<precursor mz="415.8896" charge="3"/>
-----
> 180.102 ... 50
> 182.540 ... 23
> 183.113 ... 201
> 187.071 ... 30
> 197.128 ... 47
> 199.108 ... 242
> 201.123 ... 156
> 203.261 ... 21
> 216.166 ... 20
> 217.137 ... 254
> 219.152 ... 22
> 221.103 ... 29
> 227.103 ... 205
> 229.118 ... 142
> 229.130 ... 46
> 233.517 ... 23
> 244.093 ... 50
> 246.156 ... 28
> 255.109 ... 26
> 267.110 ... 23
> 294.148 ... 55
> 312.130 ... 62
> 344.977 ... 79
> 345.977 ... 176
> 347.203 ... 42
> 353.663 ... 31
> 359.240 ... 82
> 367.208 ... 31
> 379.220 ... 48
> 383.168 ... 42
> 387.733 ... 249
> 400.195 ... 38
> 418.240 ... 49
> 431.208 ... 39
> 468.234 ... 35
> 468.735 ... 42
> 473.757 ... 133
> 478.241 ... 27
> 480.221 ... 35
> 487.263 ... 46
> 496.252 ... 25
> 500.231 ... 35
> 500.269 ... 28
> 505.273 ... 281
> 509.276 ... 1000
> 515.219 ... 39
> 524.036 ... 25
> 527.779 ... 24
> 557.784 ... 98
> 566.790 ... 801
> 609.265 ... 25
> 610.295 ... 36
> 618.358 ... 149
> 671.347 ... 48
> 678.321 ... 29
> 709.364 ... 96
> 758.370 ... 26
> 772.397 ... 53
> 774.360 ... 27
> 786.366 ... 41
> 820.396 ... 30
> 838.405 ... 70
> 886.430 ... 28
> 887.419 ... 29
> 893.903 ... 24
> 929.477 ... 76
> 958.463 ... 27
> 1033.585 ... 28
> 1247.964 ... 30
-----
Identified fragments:
y2+ +AR: 246.156
y3+ +T: 347.203
y4+ +A: 418.240
y5+ +S: 505.273
y6+ +I: 618.358
y7++ +R: 387.733
y9++ +GD: 473.757
y10++ +A: 509.276
y11++ +D: 566.790
b2+ +LD: 229.118
y2-NH3+: 229.130
y5-H2O+: 487.263
y7-NH3++: 379.220
y9-NH3+: 929.477
y10-H2O++: 500.269
y11-H2O++: 557.784
b6-H2O+: 610.295
a2+: 201.123
DA internal: 187.071
DAG internal: 244.093
AGDR internal: 400.195
Assignment: LDAGDRISATAR [high, 99%]
PTMs: none; Elemental formula: C50H88N18O19; Mass error: -0.3 ppm; Matched intensity: 57%; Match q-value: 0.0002; Organism: Chlorobaculum tepidum; Residues whose order the peaks leave open: G4-D5, A11-R12

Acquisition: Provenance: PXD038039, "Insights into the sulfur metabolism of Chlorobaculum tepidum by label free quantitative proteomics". This sample is of Chlorobaculum tepidum TLS origin. Conditions of this sample: material: extracellular sulfur globules; time: 40 hours post incubation. Enzyme used for proteolysis: trypsin. Fragmentation was carried out by HCD.